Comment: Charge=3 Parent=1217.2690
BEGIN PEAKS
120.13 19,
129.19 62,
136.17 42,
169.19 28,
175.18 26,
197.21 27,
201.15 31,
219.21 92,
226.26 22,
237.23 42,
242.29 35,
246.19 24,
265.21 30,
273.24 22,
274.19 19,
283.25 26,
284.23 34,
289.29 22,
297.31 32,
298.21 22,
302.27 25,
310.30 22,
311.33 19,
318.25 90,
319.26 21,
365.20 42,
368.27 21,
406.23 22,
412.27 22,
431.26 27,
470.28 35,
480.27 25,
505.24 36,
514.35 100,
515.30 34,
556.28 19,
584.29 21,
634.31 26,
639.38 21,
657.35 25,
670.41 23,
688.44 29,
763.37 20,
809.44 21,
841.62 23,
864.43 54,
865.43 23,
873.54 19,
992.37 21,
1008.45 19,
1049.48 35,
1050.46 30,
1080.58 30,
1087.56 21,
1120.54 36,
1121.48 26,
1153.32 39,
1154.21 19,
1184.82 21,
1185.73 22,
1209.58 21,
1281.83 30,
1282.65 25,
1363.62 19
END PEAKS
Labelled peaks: y1 +R at 175.18, y2 +A at 246.19, y3 +C(cam) at 406.23, y4 +V at 505.24, y5 +E at 634.31, y6 +E at 763.37, y7 +T at 864.43, y8 +K at 992.37, y9 +G at 1049.48, y10 +A at 1120.54, y12 +NE at 1363.62, y23++ at 1281.83, b2 +FA at 219.21, b3 +V at 318.25, b4 +L at 431.26, b6 +KE at 688.44, b8 +QG at 873.54, b10 +LT at 1087.56, b11 +P at 1184.82, b2-H2O at 201.15, b6-H2O at 670.41, imm F at 120.13, y7 13C at 865.43, y10 13C at 1121.48
Candidate peptides:
#1 FAVLKEQGLTPVLC(cam)IGETEAENEAGKTEEVC(cam)AR isolated at M+1, 90%
Mods: carbamidomethylation on C14 and carbamidomethylation on C31; Chemical formula: C155H254N42O55S2; Calculated monoisotopic mass: 3647.7811 Da; Source protein: Triosephosphate isomerase (tpiA, P0A860); Organism: Escherichia coli; Neutral mass: 3648.785 Da (M+1 peak); Stretches of unproven order: F1-A2, K5-E6, Q7-G8, L9-T10, V12-E21, N22-E23

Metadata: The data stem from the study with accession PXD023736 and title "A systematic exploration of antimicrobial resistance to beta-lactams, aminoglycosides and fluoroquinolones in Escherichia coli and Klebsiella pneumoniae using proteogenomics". Material from Escherichia coli was analysed. Sample details: material: cell pellet; medium: Mueller-Hinton II broth; time: overnight culture. Enzyme used for proteolysis: trypsin. Mass spectrometer: Orbitrap Fusion Lumos. Fragmentation method: HCD. Fragment tolerance: 0.5 m/z.